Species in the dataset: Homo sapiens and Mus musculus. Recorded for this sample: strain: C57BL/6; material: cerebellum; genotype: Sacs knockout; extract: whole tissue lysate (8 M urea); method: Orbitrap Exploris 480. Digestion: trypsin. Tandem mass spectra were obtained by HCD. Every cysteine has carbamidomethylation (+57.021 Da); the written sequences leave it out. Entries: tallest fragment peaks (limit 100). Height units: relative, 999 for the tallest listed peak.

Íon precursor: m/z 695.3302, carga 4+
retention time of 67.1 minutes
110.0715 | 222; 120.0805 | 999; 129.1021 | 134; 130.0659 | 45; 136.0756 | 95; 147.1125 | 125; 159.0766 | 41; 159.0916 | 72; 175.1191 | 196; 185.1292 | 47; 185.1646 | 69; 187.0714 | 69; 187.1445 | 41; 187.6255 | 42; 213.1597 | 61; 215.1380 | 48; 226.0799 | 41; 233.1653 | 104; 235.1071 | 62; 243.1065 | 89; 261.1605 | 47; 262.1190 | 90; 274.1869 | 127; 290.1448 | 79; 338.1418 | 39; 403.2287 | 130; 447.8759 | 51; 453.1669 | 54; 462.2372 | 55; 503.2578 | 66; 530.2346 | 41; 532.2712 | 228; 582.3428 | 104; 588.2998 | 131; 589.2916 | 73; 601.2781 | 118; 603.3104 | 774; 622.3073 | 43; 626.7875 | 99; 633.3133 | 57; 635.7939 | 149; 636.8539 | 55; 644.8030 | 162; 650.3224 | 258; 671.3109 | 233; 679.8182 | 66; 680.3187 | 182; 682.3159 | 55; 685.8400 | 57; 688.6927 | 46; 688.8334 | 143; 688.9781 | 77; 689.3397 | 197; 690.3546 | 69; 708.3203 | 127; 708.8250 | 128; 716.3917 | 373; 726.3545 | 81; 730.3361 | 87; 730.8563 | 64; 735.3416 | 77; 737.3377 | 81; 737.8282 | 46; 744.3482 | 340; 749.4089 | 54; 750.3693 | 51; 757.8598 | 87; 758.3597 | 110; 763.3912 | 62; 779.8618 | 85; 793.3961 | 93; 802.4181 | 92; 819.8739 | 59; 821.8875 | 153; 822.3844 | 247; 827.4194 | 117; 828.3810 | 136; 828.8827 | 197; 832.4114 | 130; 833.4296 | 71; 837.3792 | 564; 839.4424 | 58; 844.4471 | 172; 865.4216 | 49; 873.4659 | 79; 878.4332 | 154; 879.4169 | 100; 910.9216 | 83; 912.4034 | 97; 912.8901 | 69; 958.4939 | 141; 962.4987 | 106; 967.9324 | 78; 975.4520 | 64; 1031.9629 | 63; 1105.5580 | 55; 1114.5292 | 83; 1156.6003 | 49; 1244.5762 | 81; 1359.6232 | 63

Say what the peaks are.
{"y1 +R": 175.1191, "y2 +D": 290.1448, "y3 +L": 403.2287, "y4 +E": 532.2712, "y5 +A": 603.3104, "y6 +L": 716.3917, "y7 +Q": 844.4471, "y8 +N": 958.4939, "y9 +F": 1105.5580, "b3 +EAH": 338.1418, "b4 +D": 453.1669, "b10": 1114.5292, "b11(2+) +S": 601.2781, "b12(2+) +S": 644.8030, "b13 +A": 1359.6232, "b13(2+)": 680.3187, "b14(2+) +Q": 744.3482, "b15(2+) +A": 779.8618, "b16(2+) +D": 837.3792, "b17(2+) +F": 910.9216, "b18(2+) +N": 967.9324, "b19(2+) +Q": 1031.9629, "y7-NH3": 827.4194, "y13-NH3(2+)": 737.3377, "b12-H2O(2+)": 635.7939, "b13-H2O(2+)": 671.3109, "b14-H2O(2+)": 735.3416, "b16-H2O(2+)": 828.3810, "SA internal": 159.0766, "LA internal": 185.1292, "DA internal": 187.0714, "NQ internal": 243.1065, "FN internal": 262.1190, "FNQL internal": 503.2578, "H immonium": 110.0715, "F immonium": 120.0805, "b16-H2O(2+) isotope": 828.8827}

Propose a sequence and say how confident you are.
1. EAHDAFRSSLSSAQADFNQLAELDR: 0.99

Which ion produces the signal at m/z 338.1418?
The peak at m/z 338.1418 comes from b3, that is, the first 3 residues (EAH), charge 1+.

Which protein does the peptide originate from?
Spectrin alpha chain, non-erythrocytic 1 (SPTAN1, Q13813, Homo sapiens), residues 2131 to 2155 (other genes whose proteins hold it: 1).